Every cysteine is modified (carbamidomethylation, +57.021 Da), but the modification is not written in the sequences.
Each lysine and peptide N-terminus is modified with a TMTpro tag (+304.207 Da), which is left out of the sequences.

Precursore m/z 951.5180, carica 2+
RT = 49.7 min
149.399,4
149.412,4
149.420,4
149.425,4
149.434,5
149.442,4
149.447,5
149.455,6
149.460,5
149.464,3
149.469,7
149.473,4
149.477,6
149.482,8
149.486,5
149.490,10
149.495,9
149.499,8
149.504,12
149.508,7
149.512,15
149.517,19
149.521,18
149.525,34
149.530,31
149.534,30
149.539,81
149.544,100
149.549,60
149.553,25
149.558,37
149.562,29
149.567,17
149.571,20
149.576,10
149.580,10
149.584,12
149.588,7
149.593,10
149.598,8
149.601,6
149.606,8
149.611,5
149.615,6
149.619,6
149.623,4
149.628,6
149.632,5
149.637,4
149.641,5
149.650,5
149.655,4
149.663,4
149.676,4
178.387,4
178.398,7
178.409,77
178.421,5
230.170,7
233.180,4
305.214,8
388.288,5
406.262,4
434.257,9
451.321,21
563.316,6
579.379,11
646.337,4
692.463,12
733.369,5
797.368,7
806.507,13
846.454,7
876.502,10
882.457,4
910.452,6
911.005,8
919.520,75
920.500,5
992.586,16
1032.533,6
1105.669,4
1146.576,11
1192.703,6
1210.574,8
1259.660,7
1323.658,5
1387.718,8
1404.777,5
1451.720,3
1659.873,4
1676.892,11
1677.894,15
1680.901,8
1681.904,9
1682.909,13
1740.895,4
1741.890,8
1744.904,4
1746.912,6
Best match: EM(+15.99)ESIWNLQK
Chance of being right: 90%
Modified residues: oxidation on M2; Formula: C72[13C]14H138N16[15N]4O25S; Calculated mass: 1901.0214 Da; From protein: FMR1-interacting protein NUFIP2 (NUFIP2, Q7Z417); Protein positions: 668-677; Neutral mass: 1901.021 Da; Residues whose order the peaks leave open: M2-E3
Annotated peaks: 451.321: y1 +K, 579.379: y2 +Q, 692.463: y3 +L, 806.507: y4 +N, 992.586: y5 +W, 1105.669: y6 +I, 1192.703: y7 +S, 434.257: b1 +E, 797.368: b4 +M(+15.99)ES, 910.452: b5 +I, 1210.574: b7 +WN, 1323.658: b8 +L, 1451.720: b9 +Q, 1404.777: y9-CH4SO, 646.337: b3-CH4SO, 733.369: b4-CH4SO, 846.454: b5-CH4SO, 1032.533: b6-CH4SO, 1146.576: b7-CH4SO, 1259.660: b8-CH4SO, 1387.718: b9-CH4SO, 406.262: a1, 882.457: a5, 919.520: precursor-CH4SO 2+, 305.214: intact tag

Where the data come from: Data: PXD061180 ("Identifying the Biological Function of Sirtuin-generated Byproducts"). Species of origin: Homo sapiens. Sample conditions: strain: HCT116; material: cell lysate; extract: soluble fraction after 48-58 °C heat gradient; multiplexed treatments: water control, O-acetyl-ADP-ribose, ADP-ribose, nicotinamide, NAD, AMP (1 mM each). The digest was prepared with trypsin. MS2 spectra: HCD, acquired on Orbitrap Fusion Lumos.